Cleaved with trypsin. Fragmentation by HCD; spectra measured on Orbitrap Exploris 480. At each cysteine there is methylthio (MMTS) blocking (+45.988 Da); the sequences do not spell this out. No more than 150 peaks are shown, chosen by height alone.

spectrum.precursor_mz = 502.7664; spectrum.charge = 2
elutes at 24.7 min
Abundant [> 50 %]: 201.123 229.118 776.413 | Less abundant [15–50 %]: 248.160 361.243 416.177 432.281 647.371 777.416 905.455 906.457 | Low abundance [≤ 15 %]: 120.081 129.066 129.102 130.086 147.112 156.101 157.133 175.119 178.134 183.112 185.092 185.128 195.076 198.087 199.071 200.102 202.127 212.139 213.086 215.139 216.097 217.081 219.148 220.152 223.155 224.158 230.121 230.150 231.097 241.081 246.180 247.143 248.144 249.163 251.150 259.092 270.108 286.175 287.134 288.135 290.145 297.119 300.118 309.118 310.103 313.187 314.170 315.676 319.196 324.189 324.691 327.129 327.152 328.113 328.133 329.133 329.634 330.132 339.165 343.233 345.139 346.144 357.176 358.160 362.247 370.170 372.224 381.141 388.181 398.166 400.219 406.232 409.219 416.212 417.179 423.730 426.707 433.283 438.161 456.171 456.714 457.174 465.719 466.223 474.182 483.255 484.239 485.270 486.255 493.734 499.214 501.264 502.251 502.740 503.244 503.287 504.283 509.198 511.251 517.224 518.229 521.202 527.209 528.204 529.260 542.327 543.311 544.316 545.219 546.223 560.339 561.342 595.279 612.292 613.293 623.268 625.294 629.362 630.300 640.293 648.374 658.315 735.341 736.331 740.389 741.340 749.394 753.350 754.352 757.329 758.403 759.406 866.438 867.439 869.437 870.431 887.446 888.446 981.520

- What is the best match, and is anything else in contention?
  VEESQAITK (0.99)

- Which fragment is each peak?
  129.10 (y1-H2O) | 130.09 (y1-NH3) | 147.11 (y1) | 157.13 (internal-AI-CO) | 185.13 (internal-AI) | 198.09 (internal-SQ-H2O) | 199.07 (internal-ES-H2O) | 200.10 (internal-QA) | 201.12 (a2) | 202.13 (a2 M+1) | 215.14 (internal-IT) | 216.10 (internal-SQ) | 217.08 (internal-ES) | 229.12 (b2) | 230.12 (b2 M+1) | 230.15 (y2-H2O) | 231.10 (internal-EE-CO) | 241.08 (internal-EE-H2O) | 248.16 (y2) | 249.16 (y2 M+1) | 259.09 (internal-EE) | 286.18 (internal-AIT) | 287.13 (internal-SQA) | 288.14 (internal-SQA M+1) | 313.19 (internal-QAI) | 315.68 (y6-NH3^2) | 324.19 (y6^2) | 327.13 (internal-ESQ-H2O) | 328.13 (internal-ESQ-H2O M+1) | 343.23 (y3-H2O) | 345.14 (internal-ESQ) | 346.14 (internal-ESQ M+1) | 358.16 (b3) | 361.24 (y3) | 362.25 (y3 M+1) | 400.22 (internal-SQAI) | 416.18 (internal-ESQA) | 417.18 (internal-ESQA M+1) | 432.28 (y4) | 433.28 (y4 M+1) | 474.18 (internal-EESQ) | 542.33 (y5-H2O) | 543.31 (y5-NH3) | 544.32 (y5-NH3 M+1) | 560.34 (y5) | 561.34 (y5 M+1) | 629.36 (y6-H2O) | 647.37 (y6) | 648.37 (y6 M+1) | 758.40 (y7-H2O) | 759.41 (y7-H2O M+1) | 776.41 (y7) | 777.42 (y7 M+1) | 887.45 (y8-H2O) | 888.45 (y8-H2O M+1) | 905.46 (y8) | 906.46 (y8 M+1)

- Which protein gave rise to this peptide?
  CRAL-TRIO domain-containing protein (AXG93_1333s1020, A0A176WP44), residues 15 to 23.

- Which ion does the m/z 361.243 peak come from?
  m/z 361.243 is identified as y3, representing the last 3 residues (ITK), charge 1+.